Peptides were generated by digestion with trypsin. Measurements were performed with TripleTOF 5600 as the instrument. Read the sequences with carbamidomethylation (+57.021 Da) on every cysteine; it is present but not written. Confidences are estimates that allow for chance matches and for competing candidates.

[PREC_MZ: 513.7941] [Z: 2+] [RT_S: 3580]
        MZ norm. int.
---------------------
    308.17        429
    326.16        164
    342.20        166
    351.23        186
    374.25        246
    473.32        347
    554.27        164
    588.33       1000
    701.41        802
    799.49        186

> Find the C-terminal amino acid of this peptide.
It is lysine (K).

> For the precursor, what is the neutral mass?
Computed: 1025.574 Da. Method: (m/z − 1.00728) × 2.

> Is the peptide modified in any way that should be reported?
Yes. What should be reported: cyclisation to pyroglutamate on the N-terminus.

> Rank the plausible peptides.
1) [Gln->pyro-Glu]-QTILDVNLK	99%

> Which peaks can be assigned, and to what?
y3 (374.25), y4 (473.32), y5 (588.33), y6 (701.41), b5 (554.27), y6-H2O 2+ (342.20)

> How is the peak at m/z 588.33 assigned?
The ion observed at m/z 588.33 is y5. It represents the last 5 residues (DVNLK), charge 1+.

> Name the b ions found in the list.
b5.